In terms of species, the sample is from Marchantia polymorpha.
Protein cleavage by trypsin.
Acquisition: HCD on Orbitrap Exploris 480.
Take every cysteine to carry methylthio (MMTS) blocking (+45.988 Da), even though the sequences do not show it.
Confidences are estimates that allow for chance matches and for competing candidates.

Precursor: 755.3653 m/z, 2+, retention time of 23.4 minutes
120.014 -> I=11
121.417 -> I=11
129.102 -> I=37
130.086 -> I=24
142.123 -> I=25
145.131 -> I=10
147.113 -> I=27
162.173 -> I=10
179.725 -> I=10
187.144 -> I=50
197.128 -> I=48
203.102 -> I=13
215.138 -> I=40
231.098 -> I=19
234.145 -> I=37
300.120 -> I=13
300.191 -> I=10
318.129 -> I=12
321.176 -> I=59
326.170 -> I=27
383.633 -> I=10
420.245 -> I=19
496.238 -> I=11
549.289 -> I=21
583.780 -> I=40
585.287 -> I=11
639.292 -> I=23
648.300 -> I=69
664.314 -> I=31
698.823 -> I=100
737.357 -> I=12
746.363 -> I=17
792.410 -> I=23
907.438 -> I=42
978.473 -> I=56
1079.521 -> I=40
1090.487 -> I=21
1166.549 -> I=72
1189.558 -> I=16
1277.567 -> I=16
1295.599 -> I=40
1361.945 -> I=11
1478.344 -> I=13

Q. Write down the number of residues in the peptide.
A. A total of 14 residues.

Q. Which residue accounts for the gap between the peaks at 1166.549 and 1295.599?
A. Gap 129.050: glutamate (E), residue mass 129.043.

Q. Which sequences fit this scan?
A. LTESTADKDEVSSK
Probability: 0.99

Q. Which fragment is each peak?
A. 129.102 (y1-H2O); 130.086 (y1-NH3); 147.113 (y1); 187.144 (a2); 197.128 (b2-H2O); 203.102 (int TE-CO); 215.138 (b2); 231.098 (int TE); 234.145 (y2); 300.120 (int TES-H2O); 318.129 (int TES); 321.176 (y3); 326.170 (b3-H2O); 420.245 (y4); 549.289 (y5); 583.780 (y11++); 585.287 (b6-H2O); 639.292 (y12-H2O++); 648.300 (y12++); 664.314 (y6); 698.823 (y13++); 746.363 (parent-H2O++); 792.410 (y7); 907.438 (y8); 978.473 (y9); 1079.521 (y10); 1090.487 (b10); 1166.549 (y11); 1189.558 (b11); 1295.599 (y12)

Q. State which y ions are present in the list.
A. y1, y2, y3, y4, y5, y6, y7, y8, y9, y10, y11, y12 and y13.

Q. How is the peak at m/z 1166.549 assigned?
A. The annotation at m/z 1166.549 is y11, which stands for the last 11 residues (STADKDEVSSK), charge 1+.

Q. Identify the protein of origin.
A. Uncharacterized protein (AXG93_2175s1180, A0A176W800), residues 249 to 262; the same sequence is also encoded elsewhere (other genes: 1).

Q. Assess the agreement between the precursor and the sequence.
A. Calculated m/z: 755.3676; error: -3.0 ppm.